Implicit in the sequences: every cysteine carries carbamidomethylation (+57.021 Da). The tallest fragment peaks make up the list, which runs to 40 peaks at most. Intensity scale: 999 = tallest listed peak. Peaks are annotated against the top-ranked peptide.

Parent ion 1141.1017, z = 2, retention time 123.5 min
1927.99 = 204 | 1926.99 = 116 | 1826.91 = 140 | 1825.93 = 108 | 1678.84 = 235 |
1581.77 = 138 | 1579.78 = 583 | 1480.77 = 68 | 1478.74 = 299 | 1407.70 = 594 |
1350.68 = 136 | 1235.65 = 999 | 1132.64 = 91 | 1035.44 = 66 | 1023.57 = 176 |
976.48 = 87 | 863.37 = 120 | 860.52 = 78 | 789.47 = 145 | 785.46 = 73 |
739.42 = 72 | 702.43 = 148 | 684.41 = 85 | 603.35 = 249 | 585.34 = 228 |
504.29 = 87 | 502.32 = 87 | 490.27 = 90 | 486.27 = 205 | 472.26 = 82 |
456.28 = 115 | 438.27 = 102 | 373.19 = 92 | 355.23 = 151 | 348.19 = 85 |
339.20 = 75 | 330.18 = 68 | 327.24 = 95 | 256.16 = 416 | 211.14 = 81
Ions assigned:
* 256.16 = b3
* 327.24 = a4
* 330.18 = internal VTF-H2O
* 348.19 = internal VTF
* 355.23 = b4
* 438.27 = b5-H2O
* 456.28 = b5
* 502.32 = y4
* 585.34 = b6-H2O
* 603.35 = b6
* 684.41 = b7-H2O
* 702.43 = b7
* 785.46 = b8-H2O
* 789.47 = y7
* 860.52 = y8
* 1023.57 = y9
* 1235.65 = y11
* 1350.68 = y12
* 1407.70 = y13
* 1478.74 = y14
* 1579.78 = b16
* 1678.84 = y16
* 1825.93 = y17
* 1926.99 = y18
* 1927.99 = y18 M+1
Assignment: AALVTFVTAGDPDYASSLEILK
Estimated probability: 99%
Modified residues: none
Molecular formula: C104H165N23O34
Share of listed intensity explained: 79%
Bonds covered: 14 of 21
Organism: Pseudomonas aeruginosa
Residues whose order the peaks leave open: A1-L3, P12-D13, S17-L18, E19-K22

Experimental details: The sample was obtained from Pseudomonas aeruginosa PAO1. The study asks how Pseudomonas aeruginosa changes its proteome when it senses siderophores made by other microbes (xenosiderophores). PAO1 was grown under iron starvation with or without different xenosiderophores, and cell lysates were analysed by shotgun proteomics in biological triplicates. Experimental condition: strain: PAO1; material: cell lysate; medium: iron-starvation medium. Digestion was done with trypsin. MS instrument: Q Exactive.